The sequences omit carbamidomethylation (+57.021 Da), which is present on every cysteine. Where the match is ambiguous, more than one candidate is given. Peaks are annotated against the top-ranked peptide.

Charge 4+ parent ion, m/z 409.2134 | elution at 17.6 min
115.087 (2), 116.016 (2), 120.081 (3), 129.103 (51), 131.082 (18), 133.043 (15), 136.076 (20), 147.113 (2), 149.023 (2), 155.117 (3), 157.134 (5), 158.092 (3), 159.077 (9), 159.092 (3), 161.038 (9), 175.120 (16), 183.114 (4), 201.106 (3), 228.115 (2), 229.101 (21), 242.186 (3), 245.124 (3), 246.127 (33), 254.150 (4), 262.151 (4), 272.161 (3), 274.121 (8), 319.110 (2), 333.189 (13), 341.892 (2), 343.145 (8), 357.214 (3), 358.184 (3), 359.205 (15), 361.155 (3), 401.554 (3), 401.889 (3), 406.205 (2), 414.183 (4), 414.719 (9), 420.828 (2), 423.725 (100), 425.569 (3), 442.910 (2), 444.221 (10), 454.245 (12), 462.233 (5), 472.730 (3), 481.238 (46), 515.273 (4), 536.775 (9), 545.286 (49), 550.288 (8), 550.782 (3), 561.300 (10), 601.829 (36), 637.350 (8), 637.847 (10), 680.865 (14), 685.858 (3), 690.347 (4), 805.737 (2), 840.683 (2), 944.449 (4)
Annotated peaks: 175.120 y1, 262.151 y2, 333.189 y3, 462.233 y4, 561.300 y5, 359.205 y6++, 423.725 y7++, 481.238 y8++, 545.286 y9++, 601.829 y10++, 401.554 y10+++, 637.350 y11++, 680.865 y12++, 454.245 y12+++, 274.121 b2, 361.155 b3, 158.092 y1-NH3, 245.124 y2-NH3, 444.221 y4-H2O, 414.719 y7-H2O++, 944.449 y8-NH3, 472.730 y8-NH3++, 536.775 y9-NH3++, 343.145 b3-H2O, 414.183 b4-H2O, 133.043 a1, 246.127 a2, 131.082 int SA-CO, 159.077 int SA, 242.186 int LK, 254.150 int LSA-H2O, 272.161 int LSA, 357.214 int LKD, 401.889 y10+++ isotope, 637.847 y11++ isotope
What it could be:
  CLSALKDERVEASR, secure, 99%
Elemental formula: C66H116N22O24S
Monoisotopic mass: 1632.8254 Da
Error: -0.5 ppm
Explained intensity: 74%
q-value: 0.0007
Source protein: 6-phosphogluconate dehydrogenase, decarboxylating (6PGD, C0H9U3)
Residues: 289-302
Neutral mass: 1632.824 Da
Residues the ladder does not order: C1-L2

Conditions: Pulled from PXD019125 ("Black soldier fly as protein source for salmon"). This sample is of Salmo salar origin. Sample conditions: material: skin mucus; time: 7 weeks of feeding. The protein sample was treated with trypsin for digestion. Instrument = Q Exactive; fragmentation = HCD.